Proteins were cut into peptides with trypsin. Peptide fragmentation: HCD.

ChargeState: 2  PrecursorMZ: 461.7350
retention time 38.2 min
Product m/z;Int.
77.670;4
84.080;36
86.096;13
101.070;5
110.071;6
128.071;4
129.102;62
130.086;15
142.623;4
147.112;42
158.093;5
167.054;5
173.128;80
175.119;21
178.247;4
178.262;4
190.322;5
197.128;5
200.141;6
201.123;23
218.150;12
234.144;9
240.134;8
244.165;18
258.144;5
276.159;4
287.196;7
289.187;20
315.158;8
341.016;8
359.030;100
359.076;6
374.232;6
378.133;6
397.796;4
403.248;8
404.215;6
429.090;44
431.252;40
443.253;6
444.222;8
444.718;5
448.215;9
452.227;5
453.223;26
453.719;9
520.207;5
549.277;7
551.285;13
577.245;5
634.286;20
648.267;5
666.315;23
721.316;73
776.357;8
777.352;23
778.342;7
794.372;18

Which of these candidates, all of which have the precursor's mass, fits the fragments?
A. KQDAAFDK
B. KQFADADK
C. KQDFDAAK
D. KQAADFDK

It is C, KQDFDAAK. The matched b and y ions number 5 for A, 4 for B, 9 for C and 4 for D.

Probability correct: 0.99
Fragment ions: [(129.102, "y1-H2O"), (147.112, "y1"), (84.080, "imm(K-NH3)"), (453.223, "p-NH3++"), (201.123, "y2-NH3"), (777.352, "y7-NH3"), (666.315, "y6"), (634.286, "b5"), (289.187, "y3"), (794.372, "y7"), (130.086, "y1-NH3"), (551.285, "y5"), (218.150, "y2"), (240.134, "b2-NH3"), (776.357, "b7"), (378.133, "internal-DFD"), (200.141, "y2-H2O"), (404.215, "y4"), (101.070, "imm(Q)")]